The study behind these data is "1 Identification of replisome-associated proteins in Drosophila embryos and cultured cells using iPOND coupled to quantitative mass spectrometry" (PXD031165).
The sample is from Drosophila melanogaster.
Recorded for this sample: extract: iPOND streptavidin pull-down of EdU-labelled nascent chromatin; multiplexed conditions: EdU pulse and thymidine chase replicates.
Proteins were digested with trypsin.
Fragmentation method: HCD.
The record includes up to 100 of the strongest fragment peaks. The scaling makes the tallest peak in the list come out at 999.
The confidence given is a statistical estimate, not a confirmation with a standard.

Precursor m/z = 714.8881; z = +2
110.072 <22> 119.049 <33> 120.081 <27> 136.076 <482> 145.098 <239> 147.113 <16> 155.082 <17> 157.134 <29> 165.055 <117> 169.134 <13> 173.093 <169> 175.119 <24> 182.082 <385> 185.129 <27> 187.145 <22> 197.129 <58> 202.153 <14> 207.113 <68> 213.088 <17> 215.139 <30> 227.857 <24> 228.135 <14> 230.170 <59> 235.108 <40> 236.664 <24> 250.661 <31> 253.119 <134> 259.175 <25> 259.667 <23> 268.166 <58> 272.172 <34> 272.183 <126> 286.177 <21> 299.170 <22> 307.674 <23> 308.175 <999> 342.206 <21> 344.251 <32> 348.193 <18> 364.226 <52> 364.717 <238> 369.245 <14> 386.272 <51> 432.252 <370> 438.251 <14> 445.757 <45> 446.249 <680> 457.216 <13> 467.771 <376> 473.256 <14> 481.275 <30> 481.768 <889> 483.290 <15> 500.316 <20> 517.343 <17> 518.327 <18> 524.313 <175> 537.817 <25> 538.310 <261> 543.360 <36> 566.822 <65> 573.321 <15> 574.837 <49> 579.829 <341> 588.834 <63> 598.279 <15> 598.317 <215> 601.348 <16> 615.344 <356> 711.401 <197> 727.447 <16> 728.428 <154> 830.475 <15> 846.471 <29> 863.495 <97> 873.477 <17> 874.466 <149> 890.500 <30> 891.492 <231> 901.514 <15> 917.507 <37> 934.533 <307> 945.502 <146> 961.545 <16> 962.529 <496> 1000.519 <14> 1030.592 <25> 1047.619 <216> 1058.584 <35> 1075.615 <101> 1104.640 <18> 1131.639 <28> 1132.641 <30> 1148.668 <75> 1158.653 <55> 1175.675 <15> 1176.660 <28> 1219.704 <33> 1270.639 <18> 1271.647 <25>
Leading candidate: [+229.1629]-RNDIYALTAY
Probability correct: 0.99
Mods: a TMT 6/10/11-plex tag on the N-terminus
Molecular formula: C62[13C]4H102N15[15N]O19
Theoretical neutral mass: 1427.7612 Da
Precursor error: +0.3 ppm
Share of listed intensity explained: 65%
Bonds covered: 9 of 9
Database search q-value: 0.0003
Order taken from the database: none
Fragment ions: 182.082 is y1, 253.119 is y2, 386.272 is b1, 500.316 is b2, 615.344 is b3, 728.428 is b4, 891.492 is b5, 446.249 is b5++, 962.529 is b6, 481.768 is b6++, 1075.615 is b7, 538.310 is b7++, 1176.660 is b8, 588.834 is b8++, 235.108 is y2-H2O, 483.290 is b2-NH3, 598.317 is b3-NH3, 711.401 is b4-NH3, 873.477 is b5-H2O, 874.466 is b5-NH3, 945.502 is b6-NH3, 473.256 is b6-NH3++, 1058.584 is b7-NH3, 1158.653 is b8-H2O, 579.829 is b8-H2O++, 863.495 is a5, 934.533 is a6, 1047.619 is a7, 1148.668 is a8, 145.098 is TA-CO internal, 155.082 is TA-H2O internal, 157.134 is AL-CO internal, 173.093 is TA internal, 185.129 is AL internal, 187.145 is LT-CO internal, 197.129 is LT-H2O internal, 215.139 is LT internal, 268.166 is ALT-H2O internal, 286.177 is ALT internal, 348.193 is IYA internal, 136.076 is imm(Y), 230.170 is whole tag